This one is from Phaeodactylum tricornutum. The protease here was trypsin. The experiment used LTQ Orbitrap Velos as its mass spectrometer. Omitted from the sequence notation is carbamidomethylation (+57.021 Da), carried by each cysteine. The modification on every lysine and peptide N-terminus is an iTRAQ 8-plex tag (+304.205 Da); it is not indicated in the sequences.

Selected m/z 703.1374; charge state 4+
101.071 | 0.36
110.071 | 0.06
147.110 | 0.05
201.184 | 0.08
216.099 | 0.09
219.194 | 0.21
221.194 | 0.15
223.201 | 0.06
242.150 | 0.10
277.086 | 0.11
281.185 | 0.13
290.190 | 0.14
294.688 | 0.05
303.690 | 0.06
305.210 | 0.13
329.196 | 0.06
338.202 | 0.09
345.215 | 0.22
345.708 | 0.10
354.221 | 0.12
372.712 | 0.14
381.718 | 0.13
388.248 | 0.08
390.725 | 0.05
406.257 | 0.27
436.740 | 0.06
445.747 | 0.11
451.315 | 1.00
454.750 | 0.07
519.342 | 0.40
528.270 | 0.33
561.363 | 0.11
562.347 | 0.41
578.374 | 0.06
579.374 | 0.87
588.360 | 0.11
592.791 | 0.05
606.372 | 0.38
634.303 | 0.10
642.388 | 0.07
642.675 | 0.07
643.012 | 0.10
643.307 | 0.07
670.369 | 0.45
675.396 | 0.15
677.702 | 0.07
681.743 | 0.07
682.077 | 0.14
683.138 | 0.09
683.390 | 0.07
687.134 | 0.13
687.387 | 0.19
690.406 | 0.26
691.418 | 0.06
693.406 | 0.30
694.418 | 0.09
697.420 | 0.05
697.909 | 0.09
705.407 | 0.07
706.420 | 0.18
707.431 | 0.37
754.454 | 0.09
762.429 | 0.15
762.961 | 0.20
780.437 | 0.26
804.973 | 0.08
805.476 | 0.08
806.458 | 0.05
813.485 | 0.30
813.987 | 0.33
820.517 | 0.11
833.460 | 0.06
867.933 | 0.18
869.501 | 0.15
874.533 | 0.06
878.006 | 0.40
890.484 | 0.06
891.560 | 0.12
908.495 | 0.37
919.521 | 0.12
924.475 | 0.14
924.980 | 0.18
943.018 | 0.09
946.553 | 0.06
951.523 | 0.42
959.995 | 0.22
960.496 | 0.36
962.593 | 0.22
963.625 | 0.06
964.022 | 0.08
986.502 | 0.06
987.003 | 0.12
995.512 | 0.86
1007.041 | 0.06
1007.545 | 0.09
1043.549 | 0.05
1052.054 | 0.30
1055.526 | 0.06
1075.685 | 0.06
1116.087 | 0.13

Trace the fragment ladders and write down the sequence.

Precursor (4+) at m/z 703.1374: neutral mass 2808.520 Da.

y-ion ladder, read starting at the C-terminus, from H2O plus a proton (19.018):
y1 451.315: +432.297 = K(+304.21)
y2 579.374: +128.059 = Q
y3 707.431: +128.057 = Q
y4 820.517: +113.086 = L/I
y5 891.560: +71.043 = A
y6 962.593: +71.033 = A
y7 1075.685: +113.092 = L/I
Delta (MH+ - last y): 1733.84 = unidentified residues

Series: b; read from: N-terminus; start: a proton (1.007):
b1 406.257: +405.250 = T with the terminal +304.21
b2 519.342: +113.085 = L/I
b3 606.372: +87.030 = S
b4 693.406: +87.034 = S
b5 780.437: +87.031 = S
b6 908.495: +128.058 = Q
b7 1055.526: +147.031 = M(+15.99)

Across the two ladders, b 1055.526 to the complement of y 1075.685: 679.32 = unidentified residues

The steps fix TLSSSQM[Oxidation][gap 679.32]LAALQQK, where a mass stands for residues that they leave open. Any L could be I.

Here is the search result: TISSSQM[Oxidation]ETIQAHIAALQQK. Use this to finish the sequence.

679.32: ETIQAH, 679.329 by calculation
Calculated mass 2808.527 Da; observed 2808.520 Da.

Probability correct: 0.99
Assignments: y1 451.315; y2 579.374; y2^2+ 290.190; y3 707.431; y3^2+ 354.221; y4 820.517; y5 891.560; y6 962.593; y7 1075.685; y9^2+ 642.388; y10^2+ 706.420; y11^2+ 762.961; y12^2+ 813.485; y13^2+ 878.006; y14^2+ 951.523; b1 406.257; b2 519.342; b3 606.372; b4 693.406; b5 780.437; b6 908.495; b7 1055.526; b13^2+ 867.933; b14^2+ 924.475; b15^2+ 959.995; b16^2+ 995.512; b17^2+ 1052.054; b18^2+ 1116.087; y2-H2O 561.363; y2-NH3 562.347; y3-NH3 690.406; y3-NH3^2+ 345.708; y5-NH3 874.533; y10-NH3^2+ 697.909; y11-NH3^2+ 754.454; y12-NH3^2+ 804.973; y13-NH3^2+ 869.501; y14-CH4SO^2+ 919.521; y14-NH3^2+ 943.018; y15-NH3^2+ 1007.041; b3-H2O 588.360; b4-H2O 675.396; b5-H2O 762.429; b6-H2O 890.484; b16-H2O^2+ 986.502; b16-NH3^2+ 987.003; b17-NH3^2+ 1043.549; a3 578.374; precursor-CH4SO^4+ 687.134; SQ internal 216.099; IQ internal 242.150; M[Oxidation]E internal 277.086; imm. Q 101.071; imm. H 110.071; tag ion 305.210; precursor-CH4SO^4+ iso1 687.387; y12-NH3^2+ iso1 805.476; y12^2+ iso1 813.987; b14^2+ iso1 924.980; b15^2+ iso1 960.496; y15-NH3^2+ iso1 1007.545